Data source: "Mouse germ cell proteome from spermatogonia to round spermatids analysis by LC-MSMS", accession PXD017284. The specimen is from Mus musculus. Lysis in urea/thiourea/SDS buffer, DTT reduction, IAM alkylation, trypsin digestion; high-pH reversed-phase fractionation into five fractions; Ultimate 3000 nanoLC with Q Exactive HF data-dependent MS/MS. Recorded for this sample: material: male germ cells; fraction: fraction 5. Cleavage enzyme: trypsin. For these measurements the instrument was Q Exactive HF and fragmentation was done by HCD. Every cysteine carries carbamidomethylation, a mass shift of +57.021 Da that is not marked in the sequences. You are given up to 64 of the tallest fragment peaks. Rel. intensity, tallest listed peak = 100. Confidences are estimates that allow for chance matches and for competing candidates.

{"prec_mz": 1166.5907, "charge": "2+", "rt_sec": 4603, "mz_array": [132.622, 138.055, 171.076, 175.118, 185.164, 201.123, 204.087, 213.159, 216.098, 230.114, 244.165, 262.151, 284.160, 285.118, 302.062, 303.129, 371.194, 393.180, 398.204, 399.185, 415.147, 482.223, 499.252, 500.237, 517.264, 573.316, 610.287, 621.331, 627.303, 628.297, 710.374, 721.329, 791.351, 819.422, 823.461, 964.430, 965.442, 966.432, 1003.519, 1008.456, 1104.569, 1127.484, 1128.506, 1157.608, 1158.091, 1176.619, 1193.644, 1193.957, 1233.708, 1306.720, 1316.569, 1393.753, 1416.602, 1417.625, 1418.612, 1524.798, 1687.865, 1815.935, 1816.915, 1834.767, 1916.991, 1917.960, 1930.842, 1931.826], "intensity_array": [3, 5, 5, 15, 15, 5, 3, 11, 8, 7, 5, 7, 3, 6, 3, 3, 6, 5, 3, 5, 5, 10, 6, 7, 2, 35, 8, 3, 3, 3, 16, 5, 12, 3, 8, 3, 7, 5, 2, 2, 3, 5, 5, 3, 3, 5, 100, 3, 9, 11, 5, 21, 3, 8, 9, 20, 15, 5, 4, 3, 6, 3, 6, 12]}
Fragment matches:
y1 175.118
int(VI-CO) 185.164
int(SL) 201.123
int(VI) 213.159
b2 216.098
int(TQ) 230.114
b3-H2O 285.118
b3 303.129
int(PSSV) 371.194
b4-H2O 398.204
b4-NH3 399.185
b5-H2O 499.252
b5-NH3 500.237
b5 517.264
y5 573.316
int(PSSVIH) 621.331
b6-H2O 627.303
b6-NH3 628.297
y6 710.374
b7-NH3 791.351
y7 823.461
parent-NH3 2+ 1158.091
y11-NH3 1176.619
y11 1193.644
y12 1306.720
y13 1393.753
y14 1524.798
y15 1687.865
y16 1815.935
Best match: QSSLTQYMSIPSSVIHPAMVR, probability 0.99
Chemical formula: C101H166N28O31S2
Error: -2.0 ppm
Bonds covered: 12 of 20
Protein match: Translation initiation factor eIF2B subunit delta (Eif2b4, Q61749)
Protein's organism: Mus musculus
Measured neutral mass: 2331.167 Da
Order not fixed by the main ion series: Q1-S2, L4-T5, P11-V14, P17-V20